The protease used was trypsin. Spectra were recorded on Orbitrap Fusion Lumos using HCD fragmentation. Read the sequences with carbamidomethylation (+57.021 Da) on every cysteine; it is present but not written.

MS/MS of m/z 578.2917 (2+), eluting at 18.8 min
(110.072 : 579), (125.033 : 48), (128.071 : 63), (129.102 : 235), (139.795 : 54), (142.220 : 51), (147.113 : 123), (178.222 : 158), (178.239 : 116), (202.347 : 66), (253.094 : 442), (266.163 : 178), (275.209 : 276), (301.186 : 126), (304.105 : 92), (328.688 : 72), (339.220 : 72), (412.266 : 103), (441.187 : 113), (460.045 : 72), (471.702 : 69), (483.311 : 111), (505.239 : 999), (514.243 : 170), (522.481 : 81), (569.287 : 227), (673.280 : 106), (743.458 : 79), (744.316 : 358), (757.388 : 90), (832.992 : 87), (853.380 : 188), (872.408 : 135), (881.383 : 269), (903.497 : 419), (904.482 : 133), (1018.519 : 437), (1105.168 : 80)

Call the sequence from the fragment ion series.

A neutral mass of 1154.569 Da follows from the precursor at m/z 578.2917 with charge 2+.

y ladder, read from the C-terminal end, beginning with water plus a proton (19.018):
y1 147.113: +128.095 = K
y2 275.209: +128.096 = K
y3 412.266: +137.057 = H
y4 483.311: +71.045 = A
y6 743.458: +260.147 = a gap (could be F + L/I, in either order)
y7 903.497: +160.039 = C(+57.02)
y8 1018.519: +115.022 = D
From the final y ion to the whole peptide (MH+): 137.06 = H

b series, N-terminal residue first, counted from a proton (1.007):
b2 253.094: +252.087 = a gap (could be D + H, in either order)
b ion 673.280: +420.186 = an unresolved gap
b ion 744.316: +71.036 = A
b ion 881.383: +137.067 = H
Whole peptide (MH+, less water) minus the last b ion: 256.18 = maybe K + K

From these steps alone: HDC{260.147}AHKK.

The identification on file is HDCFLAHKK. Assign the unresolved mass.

260.147 Da is FL, whose residues add up to 260.152.
Its calculated mass is 1154.565 Da, and the precursor gives 1154.569.

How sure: very high, 99%
Annotated peaks: 147.113: y1 | 275.209: y2 | 412.266: y3 | 483.311: y4 | 743.458: y6 | 903.497: y7 | 1018.519: y8 | 253.094: b2 | 673.280: b5 | 744.316: b6 | 881.383: b7 | 441.187: b7++ | 505.239: b8++ | 129.102: y1-H2O | 853.380: a7 | 569.287: prec-H2O++ | 266.163: HK internal | 110.072: imm(H)